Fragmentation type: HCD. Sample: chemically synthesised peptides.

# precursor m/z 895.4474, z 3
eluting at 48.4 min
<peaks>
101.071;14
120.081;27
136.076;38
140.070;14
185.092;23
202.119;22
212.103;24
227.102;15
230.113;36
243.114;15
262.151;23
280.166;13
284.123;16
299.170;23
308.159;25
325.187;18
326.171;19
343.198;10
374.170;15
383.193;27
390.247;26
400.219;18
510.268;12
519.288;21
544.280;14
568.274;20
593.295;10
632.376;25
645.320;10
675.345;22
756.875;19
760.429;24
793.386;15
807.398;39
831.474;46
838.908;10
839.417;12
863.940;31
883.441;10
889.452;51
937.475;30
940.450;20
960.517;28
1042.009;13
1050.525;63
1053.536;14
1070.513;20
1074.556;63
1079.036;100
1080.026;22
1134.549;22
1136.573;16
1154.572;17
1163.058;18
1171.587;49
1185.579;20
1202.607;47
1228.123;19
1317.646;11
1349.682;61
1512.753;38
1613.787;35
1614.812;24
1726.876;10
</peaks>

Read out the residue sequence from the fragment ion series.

The precursor sits at m/z 895.4474 with charge 3+, so the neutral mass is 2683.320 Da.

Starting from water plus a proton (19.018), the y series reads from the C-terminus:
y2 262.151: +243.133 = a gap, perhaps D + K, or R + S
y3 390.247: +128.096 = K
y4 519.288: +129.041 = E
y5 632.376: +113.088 = L/I
y6 760.429: +128.053 = Q
y7 831.474: +71.045 = A
y8 960.517: +129.043 = E
y9 1074.556: +114.039 = N
y10 1202.607: +128.051 = Q
y11 1349.682: +147.075 = F
y12 1512.753: +163.071 = Y
y13 1613.787: +101.034 = T
y14 1726.876: +113.089 = L/I
Delta (MH+ - last y): 957.45 = residues left unassigned

b ions, from the N-terminus, starting at a proton (1.007):
b2 230.113: +229.106 = a gap, perhaps Q + T
b3 343.198: +113.085 = L/I
b4 400.219: +57.021 = G

From b 400.219, y 1726.876 and the neutral mass: 558.24 = residues left unassigned

Sequence with mass gaps: {229.106}LG{558.24}LTYFQNEAQLEK{243.133}. Any L could be I.

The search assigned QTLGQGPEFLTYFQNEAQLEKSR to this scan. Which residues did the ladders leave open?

QT accounts for the 229.106 gap (calc. 229.106).
QGPEF accounts for the 558.24 gap (calc. 558.244).
SR accounts for the 243.133 gap (calc. 243.133).
Peptide mass: 2683.324 Da (calculated).

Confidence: 0.99
Labelled peaks:
1079.036 y(18)^2+
1074.556 y(9)
1050.525 y(17)^2+
1349.682 y(11)
889.452 prec-H2O^3+
1171.587 y(20)^2+
1202.607 y(10)
831.474 y(7)
807.398 y(13)^2+
136.076 imm Y
1512.753 y(12)
230.113 b(2)
1613.787 y(13)
863.940 y(14)^2+
937.475 y(15)^2+
960.517 y(8)
120.081 imm F
383.193 b(4)-NH3
390.247 y(3)
632.376 y(5)
212.103 b(2)-H2O
760.429 y(6)
262.151 y(2)
299.170 int LGQ
1134.549 y(19)-NH3^2+
202.119 a(2)
675.345 y(11)^2+
519.288 y(4)
1185.579 y(10)-NH3
940.450 b(9)-H2O
1070.513 y(18)-NH3^2+
568.274 b(6)-NH3
326.171 b(3)-NH3
1228.123 y(21)^2+
756.875 y(12)^2+
1163.058 y(20)-NH3^2+
400.219 b(4)
325.187 b(3)-H2O
1154.572 b(11)-H2O
284.123 int GPE
227.102 int PE
793.386 b(8)-H2O
374.170 int PEF
1053.536 b(10)-H2O
101.071 a(1)
1042.009 y(17)-NH3^2+
510.268 b(5)-H2O
1317.646 b(12)-H2O
593.295 y(10)-NH3^2+
1726.876 y(14)
343.198 b(3)